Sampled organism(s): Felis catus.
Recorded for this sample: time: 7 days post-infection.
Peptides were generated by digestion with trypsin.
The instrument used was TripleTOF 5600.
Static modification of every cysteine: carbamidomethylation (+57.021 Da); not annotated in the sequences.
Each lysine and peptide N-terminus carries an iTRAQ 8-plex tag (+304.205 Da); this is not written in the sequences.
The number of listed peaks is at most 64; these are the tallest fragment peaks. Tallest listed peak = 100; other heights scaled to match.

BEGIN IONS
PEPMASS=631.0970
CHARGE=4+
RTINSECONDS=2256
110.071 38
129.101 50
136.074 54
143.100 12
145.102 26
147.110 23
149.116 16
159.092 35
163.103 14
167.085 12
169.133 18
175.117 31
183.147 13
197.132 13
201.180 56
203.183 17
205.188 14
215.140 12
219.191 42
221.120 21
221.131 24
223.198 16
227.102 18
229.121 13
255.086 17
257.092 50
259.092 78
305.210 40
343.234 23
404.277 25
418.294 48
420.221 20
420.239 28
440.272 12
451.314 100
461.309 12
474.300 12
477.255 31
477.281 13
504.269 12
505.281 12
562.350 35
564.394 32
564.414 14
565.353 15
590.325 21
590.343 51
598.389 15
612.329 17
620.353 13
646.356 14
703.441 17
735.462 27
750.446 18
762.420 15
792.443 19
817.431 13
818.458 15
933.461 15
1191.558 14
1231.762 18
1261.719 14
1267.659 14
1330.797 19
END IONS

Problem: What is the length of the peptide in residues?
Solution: Residue count: 17.

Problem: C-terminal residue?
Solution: K, that is, lysine.

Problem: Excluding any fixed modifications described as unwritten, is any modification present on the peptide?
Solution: No, there is none to report.

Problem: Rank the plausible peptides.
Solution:
* DGLLDDEEFALANHLIK (99%)

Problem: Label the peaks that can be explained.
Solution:
451.314  y1 +K
564.394  y2 +I
1330.797  y9
420.239  b1 +D
477.255  b2 +G
590.343  b3 +L
703.441  b4 +L
818.458  b5 +D
933.461  b6 +D
1191.558  b8 +EE
562.350  a3
110.071  immonium H
305.210  whole tag

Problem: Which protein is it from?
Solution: EH domain-containing protein 1 (MAP4K2, A0ABI8AQW1), residues 507 to 523.

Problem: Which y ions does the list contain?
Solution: y1, y2 and y9.

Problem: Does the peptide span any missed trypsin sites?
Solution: None.

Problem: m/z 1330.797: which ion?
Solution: The ion observed at m/z 1330.797 is y9. It represents the last 9 residues (FALANHLIK), charge 1+.